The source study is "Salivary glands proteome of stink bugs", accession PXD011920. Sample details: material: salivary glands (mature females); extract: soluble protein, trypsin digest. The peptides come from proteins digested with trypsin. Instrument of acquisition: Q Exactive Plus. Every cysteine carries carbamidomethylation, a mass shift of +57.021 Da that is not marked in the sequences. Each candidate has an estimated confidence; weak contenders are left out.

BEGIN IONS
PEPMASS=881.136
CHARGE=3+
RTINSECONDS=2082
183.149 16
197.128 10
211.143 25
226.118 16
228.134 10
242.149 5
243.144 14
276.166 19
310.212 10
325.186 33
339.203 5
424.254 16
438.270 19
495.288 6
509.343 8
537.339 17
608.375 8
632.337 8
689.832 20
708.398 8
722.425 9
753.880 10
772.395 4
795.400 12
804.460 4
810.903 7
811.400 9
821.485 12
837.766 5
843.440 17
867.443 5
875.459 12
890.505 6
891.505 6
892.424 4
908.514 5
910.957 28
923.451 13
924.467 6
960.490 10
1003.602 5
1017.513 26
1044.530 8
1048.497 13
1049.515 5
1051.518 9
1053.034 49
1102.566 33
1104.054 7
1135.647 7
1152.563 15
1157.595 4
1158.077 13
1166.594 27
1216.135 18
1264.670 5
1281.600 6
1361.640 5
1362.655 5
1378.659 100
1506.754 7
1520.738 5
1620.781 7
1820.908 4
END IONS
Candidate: LPVQVANVSLNKPETQQYNLETR (0.99)
Modified residues: none | Intensity explained: 90% | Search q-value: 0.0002 | Order not shown by the fragments: N19-E21, T22-R23
Peak identities: y2 (276.17), y5 (632.34), y6 (795.40), y7 (923.45), y8 (1051.52), y9 (1152.56), y10 (1281.60), y11 (1378.66), y11 2+ (689.83), y12 (1506.75), y12 2+ (753.88), y13 (1620.78), y13 2+ (810.90), y14 2+ (867.44), y15 (1820.91), y15 2+ (910.96), y16 2+ (960.49), y17 2+ (1017.51), y18 2+ (1053.03), y19 2+ (1102.57), y20 2+ (1166.59), y21 2+ (1216.14), y22 2+ (1264.67), y22 3+ (843.44), b2 (211.14), b3 (310.21), b4 (438.27), b5 (537.34), b6 (608.38), b7 (722.43), b8 (821.49), b9 (908.51), b11 (1135.65), y11-NH3 (1361.64), y18-NH3 2+ (1044.53), y20-H2O 2+ (1157.60), y20-NH3 2+ (1158.08), b8-NH3 (804.46), b9-H2O (890.51), b10-H2O (1003.60), a2 (183.15), a5 (509.34), prec-NH3 3+ (875.46), int PV (197.13), int VQ (228.13), int NK (243.14), int PVQ (325.19), int PVQV (424.25), int PVQVA (495.29), y13 2+ isotope (811.40), b9-H2O isotope (891.51)